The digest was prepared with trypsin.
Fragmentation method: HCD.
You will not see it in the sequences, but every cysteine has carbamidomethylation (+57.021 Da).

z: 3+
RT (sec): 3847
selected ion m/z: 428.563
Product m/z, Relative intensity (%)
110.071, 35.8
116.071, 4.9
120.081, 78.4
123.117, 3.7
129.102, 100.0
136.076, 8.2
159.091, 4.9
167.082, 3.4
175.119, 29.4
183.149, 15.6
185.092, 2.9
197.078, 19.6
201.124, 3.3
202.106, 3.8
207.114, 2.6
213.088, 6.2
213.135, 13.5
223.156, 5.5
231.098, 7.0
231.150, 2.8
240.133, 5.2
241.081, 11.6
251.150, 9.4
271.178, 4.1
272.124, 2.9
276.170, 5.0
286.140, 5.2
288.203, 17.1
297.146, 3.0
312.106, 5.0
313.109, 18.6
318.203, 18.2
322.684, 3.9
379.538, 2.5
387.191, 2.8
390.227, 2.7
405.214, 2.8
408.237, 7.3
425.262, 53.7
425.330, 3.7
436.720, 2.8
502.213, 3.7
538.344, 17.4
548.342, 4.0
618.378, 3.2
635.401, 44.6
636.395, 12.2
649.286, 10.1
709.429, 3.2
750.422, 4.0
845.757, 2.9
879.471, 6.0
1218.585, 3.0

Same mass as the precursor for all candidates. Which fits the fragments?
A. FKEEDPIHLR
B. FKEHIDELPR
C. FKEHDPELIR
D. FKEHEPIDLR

A = FKEEDPIHLR. Ion types: b and y; matched: 12 for A, 4 for B, 5 for C and 5 for D.

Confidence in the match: almost certain, 98%
Peak annotations:
mz,ion
110.071,immonium H
120.081,immonium F
175.119,y1
185.092,int(DP-CO)
213.088,int(DP)
213.135,y3(2+)
223.156,int(IH-CO)
251.150,int(IH)
271.178,y2-NH3
276.170,b2
288.203,y2
318.203,y5(2+)
379.538,y9(3+)
405.214,b3
408.237,y3-NH3
425.262,y3
502.213,int(KEED)
538.344,y4
618.378,y5-NH3
635.401,y5
649.286,b5
750.422,y6
879.471,y7